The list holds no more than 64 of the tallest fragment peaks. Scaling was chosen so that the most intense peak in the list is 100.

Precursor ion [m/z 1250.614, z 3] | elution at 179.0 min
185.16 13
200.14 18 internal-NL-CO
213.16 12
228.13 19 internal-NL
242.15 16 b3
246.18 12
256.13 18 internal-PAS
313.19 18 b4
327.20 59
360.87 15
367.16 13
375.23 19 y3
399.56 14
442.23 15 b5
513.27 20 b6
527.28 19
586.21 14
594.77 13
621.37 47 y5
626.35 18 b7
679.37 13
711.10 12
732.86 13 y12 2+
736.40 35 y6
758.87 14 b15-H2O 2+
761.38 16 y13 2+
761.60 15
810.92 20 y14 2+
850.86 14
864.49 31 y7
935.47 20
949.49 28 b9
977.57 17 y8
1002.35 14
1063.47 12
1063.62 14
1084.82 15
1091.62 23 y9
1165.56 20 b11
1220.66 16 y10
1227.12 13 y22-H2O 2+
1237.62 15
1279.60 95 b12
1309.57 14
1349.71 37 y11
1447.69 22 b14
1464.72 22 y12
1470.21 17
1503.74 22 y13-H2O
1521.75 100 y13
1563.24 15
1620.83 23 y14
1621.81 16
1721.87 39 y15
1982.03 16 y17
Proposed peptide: VAAAEALWHSENPASFSLFTVGDEENLKDVFSIR (confidence 99%)
Formula: C169H253N43O54
Theoretical neutral mass: 3748.8373 Da
Intensity explained: 68%
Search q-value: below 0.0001
From protein: Cytochrome d ubiquinol oxidase, subunit I (cydA, Q8KBG9)
Protein positions: 253-286
Taxon: Chlorobaculum tepidum
Residues whose order the peaks leave open: V1-A3, W8-H9, S10-E11, P13-A14, S15-S17, L18-F19, V30-F31, S32-R34

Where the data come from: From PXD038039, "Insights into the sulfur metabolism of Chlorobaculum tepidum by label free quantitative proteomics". Sampled organism(s): Chlorobaculum tepidum TLS. Experimental condition: material: whole cell lysate; time: 20 hours post incubation. Protease for the digest: trypsin. These are HCD spectra.